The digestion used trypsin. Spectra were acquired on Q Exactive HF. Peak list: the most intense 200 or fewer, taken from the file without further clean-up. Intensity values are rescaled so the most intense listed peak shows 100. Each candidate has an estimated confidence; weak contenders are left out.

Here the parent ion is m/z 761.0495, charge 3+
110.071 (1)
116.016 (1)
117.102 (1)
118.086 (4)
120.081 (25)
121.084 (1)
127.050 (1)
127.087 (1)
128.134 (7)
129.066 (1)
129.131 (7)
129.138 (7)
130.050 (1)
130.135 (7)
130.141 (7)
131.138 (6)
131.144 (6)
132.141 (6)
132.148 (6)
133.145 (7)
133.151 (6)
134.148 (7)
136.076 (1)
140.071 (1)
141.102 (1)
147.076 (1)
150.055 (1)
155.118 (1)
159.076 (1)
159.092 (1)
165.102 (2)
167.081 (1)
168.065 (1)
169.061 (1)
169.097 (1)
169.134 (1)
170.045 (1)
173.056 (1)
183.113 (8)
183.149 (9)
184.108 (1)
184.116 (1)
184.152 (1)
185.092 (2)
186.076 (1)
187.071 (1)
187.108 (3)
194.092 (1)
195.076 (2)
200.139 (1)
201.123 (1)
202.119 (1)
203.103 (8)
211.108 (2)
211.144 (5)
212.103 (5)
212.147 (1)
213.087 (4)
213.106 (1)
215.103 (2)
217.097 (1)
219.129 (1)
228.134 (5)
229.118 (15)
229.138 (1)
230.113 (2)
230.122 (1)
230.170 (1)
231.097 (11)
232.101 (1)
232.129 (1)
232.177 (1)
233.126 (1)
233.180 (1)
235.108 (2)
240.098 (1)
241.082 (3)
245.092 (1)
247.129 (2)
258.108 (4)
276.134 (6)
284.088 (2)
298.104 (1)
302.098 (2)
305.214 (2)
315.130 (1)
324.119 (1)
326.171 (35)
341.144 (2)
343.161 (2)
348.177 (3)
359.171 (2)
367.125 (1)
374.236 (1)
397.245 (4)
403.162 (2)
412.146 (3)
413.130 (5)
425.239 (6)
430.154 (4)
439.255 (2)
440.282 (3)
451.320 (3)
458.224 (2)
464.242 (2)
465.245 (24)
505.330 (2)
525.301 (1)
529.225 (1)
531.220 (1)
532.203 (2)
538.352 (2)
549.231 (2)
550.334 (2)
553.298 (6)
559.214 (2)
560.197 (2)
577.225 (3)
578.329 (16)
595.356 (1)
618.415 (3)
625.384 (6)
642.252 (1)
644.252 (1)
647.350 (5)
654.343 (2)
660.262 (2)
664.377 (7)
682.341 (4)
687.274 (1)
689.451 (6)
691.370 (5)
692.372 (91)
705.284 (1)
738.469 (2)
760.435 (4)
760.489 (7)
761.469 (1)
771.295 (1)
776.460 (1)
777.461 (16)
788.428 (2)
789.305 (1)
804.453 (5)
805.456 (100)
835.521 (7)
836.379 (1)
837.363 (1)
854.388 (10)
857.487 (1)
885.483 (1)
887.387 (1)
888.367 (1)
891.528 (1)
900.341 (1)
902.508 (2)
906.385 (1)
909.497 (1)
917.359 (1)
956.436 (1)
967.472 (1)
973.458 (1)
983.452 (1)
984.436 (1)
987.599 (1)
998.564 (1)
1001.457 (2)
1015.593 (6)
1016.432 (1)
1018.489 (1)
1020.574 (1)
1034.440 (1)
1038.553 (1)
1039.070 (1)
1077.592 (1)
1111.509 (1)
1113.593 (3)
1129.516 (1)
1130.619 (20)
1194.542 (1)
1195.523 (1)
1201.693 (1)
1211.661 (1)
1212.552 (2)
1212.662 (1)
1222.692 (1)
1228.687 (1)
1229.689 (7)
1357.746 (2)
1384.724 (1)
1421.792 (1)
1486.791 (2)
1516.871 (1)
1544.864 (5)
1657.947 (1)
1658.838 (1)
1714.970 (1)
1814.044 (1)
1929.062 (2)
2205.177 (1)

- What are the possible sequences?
  [TMTpro]-C[Carbamidomethyl]LNLPLDVQEGDFQTEV
Certainty: 99%

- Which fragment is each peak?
  805.456 = b4 | 692.372 = b3 | 326.171 = int(PLD) | 120.081 = imm. F | 465.245 = b1 | 1130.619 = b7 | 578.329 = b2 | 777.461 = a4 | 229.118 = y2-H2O | 231.097 = int(TE) | 183.149 = int(LP-CO) | 203.103 = int(TE-CO) | 664.377 = a3 | 134.148 = reporter | 128.134 = reporter | 129.131 = reporter | 130.135 = reporter | 133.145 = reporter | 1229.689 = b8 | 130.141 = reporter | 129.138 = reporter | 131.144 = reporter | 131.138 = reporter | 132.148 = reporter | 1015.593 = b6 | 425.239 = int(PLDV) | 133.151 = reporter | 553.298 = int(PLDVQ) | 132.141 = reporter | 276.134 = int(FQ) | 228.134 = int(LN) | 211.144 = int(LP) | 212.103 = int(QT-H2O) | 682.341 = int(PLDVQE) | 118.086 = y1 | 258.108 = int(QE) | 213.087 = int(TE-H2O) | 430.154 = int(QEGD) | 1113.593 = b7-NH3 | 187.108 = int(DV-CO) | 348.177 = y3 | 902.508 = b5 | 230.113 = int(QT) | 439.255 = int(LPLD) | 788.428 = b4-NH3 | 302.098 = int(EGD) | 550.334 = a2 | 305.214 = intact tag | 343.161 = int(DVQ) | 215.103 = int(DV) | 284.088 = int(EGD-H2O) | 1357.746 = b9 | 247.129 = y2 | 458.224 = y4-H2O | 1486.791 = b10 | 987.599 = a6 | 315.130 = int(QEG) | 885.483 = b5-NH3 | 121.084 = imm. F isotope | 240.098 = int(QE-H2O) | 1034.440 = y9-H2O | 187.071 = int(EG) | 1658.838 = b12 | 1201.693 = a8 | 200.139 = int(LN-CO) | 184.152 = int(LP-CO) isotope | 230.122 = y2-H2O isotope | 998.564 = b6-NH3 | 1212.662 = b8-NH3 | 232.101 = int(TE) isotope | 169.061 = int(EG-H2O) | 906.385 = y8-H2O | 229.138 = int(LN) isotope | 173.056 = int(GD) | 212.147 = int(LP) isotope | 202.119 = int(QT-CO) | 159.076 = int(EG-CO) | 213.106 = int(QT-H2O) isotope

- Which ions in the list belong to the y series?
  y1, y2 and y3.